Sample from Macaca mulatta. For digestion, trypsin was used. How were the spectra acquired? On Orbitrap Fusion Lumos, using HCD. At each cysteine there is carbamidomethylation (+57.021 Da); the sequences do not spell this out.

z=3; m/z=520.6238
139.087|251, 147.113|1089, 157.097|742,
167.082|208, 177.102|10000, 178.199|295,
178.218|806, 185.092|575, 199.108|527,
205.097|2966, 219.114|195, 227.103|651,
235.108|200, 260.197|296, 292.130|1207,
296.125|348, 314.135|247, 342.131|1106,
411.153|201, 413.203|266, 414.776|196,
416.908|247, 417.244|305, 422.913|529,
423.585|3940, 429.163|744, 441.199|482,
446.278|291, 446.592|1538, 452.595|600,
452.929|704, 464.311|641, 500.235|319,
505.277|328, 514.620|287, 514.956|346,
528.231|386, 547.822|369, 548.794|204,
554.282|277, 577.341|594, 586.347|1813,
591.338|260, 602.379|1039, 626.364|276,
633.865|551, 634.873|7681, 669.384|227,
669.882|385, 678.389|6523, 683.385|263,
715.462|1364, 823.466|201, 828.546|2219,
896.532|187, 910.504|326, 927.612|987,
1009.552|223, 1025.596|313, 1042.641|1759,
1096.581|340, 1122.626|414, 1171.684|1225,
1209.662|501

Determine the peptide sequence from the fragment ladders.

The precursor's neutral mass is 1558.850 Da, given m/z 520.6238 and charge 3+.

Stepping through the y ions from the C-terminus, beginning from water plus a proton (19.018):
y1 147.113: +128.095 = K
y2 260.197: +113.084 = L/I
y3 446.278: +186.081 = W
y4 602.379: +156.101 = R
y5 715.462: +113.083 = L/I
y6 828.546: +113.084 = L/I
y7 927.612: +99.066 = V
y8 1042.641: +115.029 = D
y9 1171.684: +129.043 = E
Interval from the last y ion to the full peptide (MH+): 388.17 = an unresolved gap

The b series goes from the N-terminus, and its starting value is a proton (1.007):
b2 205.097: +204.090 = tentatively F + G, order unknown
b3 292.130: +87.033 = S

Between the cleavages of b 292.130 and y 1171.684, by the precursor mass: 97.05 = P

Result: [gap 204.090]SPEDVLLRWLK, incomplete where a mass is shown. Any L could be I.

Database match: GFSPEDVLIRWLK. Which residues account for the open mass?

- GF: calculated 204.090, observed 204.090
The whole peptide comes to 1558.851 Da, against 1558.850 measured.

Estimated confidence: 0.99
Marked peaks: {"147.113": "y1", "260.197": "y2", "446.278": "y3", "602.379": "y4", "715.462": "y5", "828.546": "y6", "414.776": "y6++", "927.612": "y7", "464.311": "y7++", "1042.641": "y8", "1171.684": "y9", "586.347": "y9++", "634.873": "y10++", "423.585": "y10+++", "678.389": "y11++", "452.595": "y11+++", "205.097": "b2", "292.130": "b3", "577.341": "y9-H2O++", "626.364": "y10-NH3++", "669.384": "y11-H2O++", "669.882": "y11-NH3++", "1096.581": "b10-H2O", "548.794": "b10-H2O++", "177.102": "a2", "514.620": "prec-H2O+++", "157.097": "SP-CO internal", "167.082": "SP-H2O internal", "185.092": "SP internal", "199.108": "PE-CO internal", "227.103": "PE internal", "235.108": "FS internal", "296.125": "SPE-H2O internal", "314.135": "SPE internal", "342.131": "PED internal", "429.163": "SPED internal", "441.199": "PEDV internal", "554.282": "PEDVL internal", "452.929": "y11+++ 13C", "514.956": "prec-H2O+++ 13C"}